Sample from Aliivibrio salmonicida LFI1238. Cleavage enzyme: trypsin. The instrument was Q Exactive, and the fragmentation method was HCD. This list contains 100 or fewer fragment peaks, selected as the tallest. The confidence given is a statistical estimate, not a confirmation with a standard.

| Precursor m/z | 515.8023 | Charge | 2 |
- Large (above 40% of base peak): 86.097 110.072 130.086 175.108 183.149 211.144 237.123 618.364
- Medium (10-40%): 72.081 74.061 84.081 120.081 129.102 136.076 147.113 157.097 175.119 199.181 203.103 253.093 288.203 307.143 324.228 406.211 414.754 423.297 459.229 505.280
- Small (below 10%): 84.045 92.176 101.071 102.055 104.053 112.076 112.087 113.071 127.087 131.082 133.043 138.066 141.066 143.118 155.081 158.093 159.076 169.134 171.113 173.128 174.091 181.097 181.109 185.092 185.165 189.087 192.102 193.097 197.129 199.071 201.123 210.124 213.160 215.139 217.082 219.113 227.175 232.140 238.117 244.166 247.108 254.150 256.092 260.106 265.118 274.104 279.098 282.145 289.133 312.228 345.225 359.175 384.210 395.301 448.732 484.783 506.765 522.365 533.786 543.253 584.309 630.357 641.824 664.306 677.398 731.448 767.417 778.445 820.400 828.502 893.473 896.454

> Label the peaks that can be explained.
{"y1": 147.113, "y2": 307.143, "y3": 406.211, "y4": 505.280, "y5": 618.364, "y6": 731.448, "y7": 828.502, "y7²⁺": 414.754, "b2": 203.103, "y1-H2O": 129.102, "y1-NH3": 130.086, "y2-H2O": 289.133, "b2-H2O": 185.092, "b3-H2O": 282.145, "a1": 74.061, "a2": 175.108, "internal IVV": 312.228, "internal PII": 324.228, "internal VVC(cam)": 359.175, "internal PIIV": 423.297, "internal PIIVV": 522.365, "Imm-V": 72.081, "Imm-K-NH3": 84.081, "Imm-L/I": 86.097, "Imm-C(cam)": 133.043}

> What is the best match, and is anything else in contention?
TTPIIVVC(cam)K [99%]
Likely interfering peptide: TYDTGIEHDVALGR, 3+, precursor 516.26. Ions: y1 175.119, y2 232.140, b2 265.118, y3 345.225, y6 630.357, y7 767.417, y8 896.454